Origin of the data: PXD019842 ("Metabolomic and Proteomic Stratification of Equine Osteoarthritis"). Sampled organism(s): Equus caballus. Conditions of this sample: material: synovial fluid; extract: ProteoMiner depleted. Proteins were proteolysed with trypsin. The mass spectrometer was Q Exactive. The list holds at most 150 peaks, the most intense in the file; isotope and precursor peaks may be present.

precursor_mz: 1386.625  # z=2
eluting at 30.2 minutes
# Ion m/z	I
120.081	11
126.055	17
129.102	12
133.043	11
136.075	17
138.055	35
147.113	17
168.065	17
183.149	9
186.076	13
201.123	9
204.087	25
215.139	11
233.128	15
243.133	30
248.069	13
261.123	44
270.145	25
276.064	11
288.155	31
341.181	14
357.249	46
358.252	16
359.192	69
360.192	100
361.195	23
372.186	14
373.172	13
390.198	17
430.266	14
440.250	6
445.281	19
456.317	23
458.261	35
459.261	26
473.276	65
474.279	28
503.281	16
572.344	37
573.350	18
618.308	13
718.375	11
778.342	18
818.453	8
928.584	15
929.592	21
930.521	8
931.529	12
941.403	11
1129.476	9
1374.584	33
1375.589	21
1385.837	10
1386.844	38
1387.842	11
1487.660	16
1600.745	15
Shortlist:
- IEFSC(+57.02)SDGYILIGSTTSYC(+57.02)DIQDK (prob. 90%)
Explained intensity: 30%; Backbone bonds with an ion: 11 of 23; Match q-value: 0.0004; From protein: Complement component 4 binding protein alpha (C4BPA, A0A3Q2HVB6); Species: Equus caballus; Residues the ladder does not order: I1-E2, S4-I10, G13-T15, T16-S17, I21-D23
Assignments: 120.081 is imm. F, 129.102 is y1-H2O, 133.043 is imm. C(cam), 136.075 is imm. Y, 147.113 is y1, 215.139 is a2, 243.133 is b2, 359.192 is int IGST, 372.186 is b3-H2O, 373.172 is y3-NH3, 390.198 is b3, 503.281 is y4, 618.308 is y5, 778.342 is y6, 941.403 is y7, 1129.476 is y9, 1374.584 is y12, 1375.589 is y12 isotope, 1487.660 is y13, 1600.745 is y14